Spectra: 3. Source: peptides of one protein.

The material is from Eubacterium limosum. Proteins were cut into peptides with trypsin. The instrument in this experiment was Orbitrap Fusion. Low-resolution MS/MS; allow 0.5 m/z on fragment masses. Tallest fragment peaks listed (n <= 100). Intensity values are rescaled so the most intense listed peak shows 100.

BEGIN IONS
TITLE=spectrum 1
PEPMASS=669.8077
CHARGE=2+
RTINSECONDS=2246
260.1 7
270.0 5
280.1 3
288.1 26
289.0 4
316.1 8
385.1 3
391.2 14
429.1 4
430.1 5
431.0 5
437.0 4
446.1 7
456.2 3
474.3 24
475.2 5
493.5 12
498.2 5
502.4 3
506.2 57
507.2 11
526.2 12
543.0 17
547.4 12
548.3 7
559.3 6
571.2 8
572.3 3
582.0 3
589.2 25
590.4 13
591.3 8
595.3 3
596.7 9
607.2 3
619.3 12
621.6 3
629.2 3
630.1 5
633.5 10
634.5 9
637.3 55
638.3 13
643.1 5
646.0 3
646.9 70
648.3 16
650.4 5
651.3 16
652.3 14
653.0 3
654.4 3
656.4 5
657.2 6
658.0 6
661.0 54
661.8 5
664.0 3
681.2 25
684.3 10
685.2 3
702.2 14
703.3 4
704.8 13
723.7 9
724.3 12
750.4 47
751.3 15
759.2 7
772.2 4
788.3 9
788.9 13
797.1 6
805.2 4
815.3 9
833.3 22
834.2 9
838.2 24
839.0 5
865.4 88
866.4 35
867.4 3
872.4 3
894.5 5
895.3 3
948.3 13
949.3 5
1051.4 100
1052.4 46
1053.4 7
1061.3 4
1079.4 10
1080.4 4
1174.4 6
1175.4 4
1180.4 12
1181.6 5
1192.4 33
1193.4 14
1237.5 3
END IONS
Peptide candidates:
1) TGEWDLMDMIK (0.99)
Annotation:
| m/z | ion |
|---|---|
| 270.0 | b3-H2O |
| 288.1 | b3 |
| 391.2 | y3 |
| 446.1 | a4 |
| 456.2 | b4-H2O |
| 474.3 | b4 |
| 475.2 | b4 isotope |
| 506.2 | y4 |
| 507.2 | y4 isotope |
| 526.2 | y8++ |
| 571.2 | b5-H2O |
| 572.3 | b5-H2O isotope |
| 589.2 | b5 |
| 619.3 | y10++ or y5-H2O |
| 637.3 | y5 |
| 638.3 | y5 isotope |
| 661.0 | precursor-H2O++ |
| 684.3 | b6-H2O |
| 685.2 | b6-H2O isotope |
| 702.2 | b6 |
| 703.3 | b6 isotope |
| 750.4 | y6 |
| 751.3 | y6 isotope |
| 815.3 | b7-H2O |
| 833.3 | b7 |
| 834.2 | b7 isotope |
| 865.4 | y7 |
| 866.4 | y7 isotope |
| 948.3 | b8 |
| 949.3 | b8 isotope |
| 1051.4 | y8 |
| 1052.4 | y8 isotope |
| 1061.3 | b9-H2O |
| 1079.4 | b9 |
| 1080.4 | b9 isotope |
| 1174.4 | b10-H2O |
| 1175.4 | b10-H2O isotope |
| 1180.4 | y9 |
| 1181.6 | y9 isotope |
| 1192.4 | b10 |
| 1193.4 | b10 isotope |
| 1237.5 | y10 |

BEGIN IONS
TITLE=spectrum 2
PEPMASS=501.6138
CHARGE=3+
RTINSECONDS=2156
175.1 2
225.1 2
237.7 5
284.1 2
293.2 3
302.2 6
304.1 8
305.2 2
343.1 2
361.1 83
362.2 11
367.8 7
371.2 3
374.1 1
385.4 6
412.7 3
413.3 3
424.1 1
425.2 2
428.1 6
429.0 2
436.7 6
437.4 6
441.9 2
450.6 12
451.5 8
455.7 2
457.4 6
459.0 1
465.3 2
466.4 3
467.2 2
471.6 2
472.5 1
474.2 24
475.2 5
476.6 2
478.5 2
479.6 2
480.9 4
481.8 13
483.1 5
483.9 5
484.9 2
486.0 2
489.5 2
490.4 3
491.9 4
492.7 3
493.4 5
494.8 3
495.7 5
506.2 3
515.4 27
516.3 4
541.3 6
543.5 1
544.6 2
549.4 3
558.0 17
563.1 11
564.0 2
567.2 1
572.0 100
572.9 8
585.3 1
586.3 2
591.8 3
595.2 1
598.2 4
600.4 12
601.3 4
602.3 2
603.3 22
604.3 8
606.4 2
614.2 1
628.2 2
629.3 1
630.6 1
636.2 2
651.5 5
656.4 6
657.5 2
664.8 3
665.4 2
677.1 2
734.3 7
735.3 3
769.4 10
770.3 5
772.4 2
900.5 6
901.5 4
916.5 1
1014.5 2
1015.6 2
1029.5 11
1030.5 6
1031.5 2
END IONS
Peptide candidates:
1) KSVLLDLMELGER (0.99)
Annotation:
| m/z | ion |
|---|---|
| 175.1 | y1 |
| 304.1 | y2 |
| 361.1 | y3 |
| 362.2 | y3 isotope |
| 367.8 | y6++ |
| 450.6 | b8++ |
| 474.2 | y4 |
| 475.2 | y4 isotope |
| 481.8 | y8++ |
| 515.4 | b9++ |
| 541.3 | b5 |
| 563.1 | b10-H2O++ |
| 572.0 | b10++ |
| 600.4 | b11++ |
| 603.3 | y5 |
| 604.3 | y5 isotope |
| 656.4 | b6 |
| 657.5 | b6 isotope |
| 734.3 | y6 |
| 735.3 | y6 isotope |
| 769.4 | b7 |
| 770.3 | b7 isotope |
| 900.5 | b8 |
| 901.5 | b8 isotope |
| 1029.5 | b9 |
| 1030.5 | b9 isotope |

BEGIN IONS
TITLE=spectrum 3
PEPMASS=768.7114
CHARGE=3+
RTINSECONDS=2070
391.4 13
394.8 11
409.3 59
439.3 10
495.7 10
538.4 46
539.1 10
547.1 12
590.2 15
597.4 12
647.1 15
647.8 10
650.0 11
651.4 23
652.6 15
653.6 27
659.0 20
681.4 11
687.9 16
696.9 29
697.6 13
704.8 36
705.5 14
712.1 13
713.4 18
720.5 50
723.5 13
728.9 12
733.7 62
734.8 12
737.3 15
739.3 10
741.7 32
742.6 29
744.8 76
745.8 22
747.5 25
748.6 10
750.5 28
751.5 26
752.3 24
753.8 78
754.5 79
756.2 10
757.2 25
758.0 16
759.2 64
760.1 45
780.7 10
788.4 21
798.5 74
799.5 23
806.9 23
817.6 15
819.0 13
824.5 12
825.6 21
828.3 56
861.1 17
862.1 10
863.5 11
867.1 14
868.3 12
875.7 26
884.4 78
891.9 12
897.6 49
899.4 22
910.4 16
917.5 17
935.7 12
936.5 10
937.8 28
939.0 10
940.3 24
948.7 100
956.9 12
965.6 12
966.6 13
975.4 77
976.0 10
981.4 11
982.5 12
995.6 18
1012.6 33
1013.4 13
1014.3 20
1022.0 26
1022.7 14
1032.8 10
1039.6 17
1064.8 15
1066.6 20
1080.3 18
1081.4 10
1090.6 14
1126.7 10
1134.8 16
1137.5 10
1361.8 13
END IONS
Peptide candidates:
1) KVQPSFTFENNDVFLEFDK (0.99)
Annotation:
| m/z | ion |
|---|---|
| 394.8 | b7++ |
| 409.3 | y3 |
| 538.4 | y4 |
| 590.2 | b10++ |
| 647.1 | b11++ |
| 651.4 | y5 |
| 704.8 | b12++ |
| 753.8 | b13++ |
| 759.2 | y12++ |
| 798.5 | y6 |
| 799.5 | y6 isotope |
| 884.4 | b15++ |
| 897.6 | y7 |
| 935.7 | b8 |
| 948.7 | b16++ |
| 975.4 | y16++ |
| 995.6 | y8-NH3 |
| 1012.6 | y8 |
| 1022.0 | b17++ |
| 1126.7 | y9 |

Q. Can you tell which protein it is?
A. Glucose-1-phosphate adenylyltransferase subunit GlgD (glgD, A0AAC9QTD6).

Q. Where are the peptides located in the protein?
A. KVQPSFTFENNDVFLEFDK (154-172), KSVLLDLMELGER (198-210), TGEWDLMDMIK (211-221).

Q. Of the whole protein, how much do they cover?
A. The coverage comes to 43 of 370 residues, or 12%.